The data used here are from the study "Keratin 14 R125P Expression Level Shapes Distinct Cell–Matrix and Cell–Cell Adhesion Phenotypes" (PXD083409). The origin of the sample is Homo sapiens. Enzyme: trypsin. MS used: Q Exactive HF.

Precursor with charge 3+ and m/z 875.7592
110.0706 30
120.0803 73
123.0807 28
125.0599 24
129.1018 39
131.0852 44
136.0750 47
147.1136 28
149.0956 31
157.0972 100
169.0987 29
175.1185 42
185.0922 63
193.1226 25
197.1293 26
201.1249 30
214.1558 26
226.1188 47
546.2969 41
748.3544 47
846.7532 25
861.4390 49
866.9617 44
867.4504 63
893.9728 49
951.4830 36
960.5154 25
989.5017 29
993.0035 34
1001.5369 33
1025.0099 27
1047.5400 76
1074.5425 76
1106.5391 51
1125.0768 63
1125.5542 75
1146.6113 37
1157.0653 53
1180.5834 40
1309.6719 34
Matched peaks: 175.1185 y1+; 546.2969 y5+; 748.3544 y7+; 861.4390 y8+; 960.5154 y9+; 1047.5400 y10+; 1146.6113 y11+; 1309.6719 y12+; 893.9728 y16++; 951.4830 y17++; 1025.0099 y18++; 1106.5391 y19++; 1157.0653 y20++; 185.0922 b2+; 993.0035 y18-CH4SO++; 1074.5425 y19-CH4SO++; 157.0972 a2+; 201.1249 IS internal; 226.1188 PQ internal; 110.0706 immonium H; 136.0750 immonium Y
Best candidate: SPQTYM(ox)DGLLH(cam)YVSVISDNSGLR
Confidence: 70%
Could also be: anything else (30%)
Observed mass: 2624.256 Da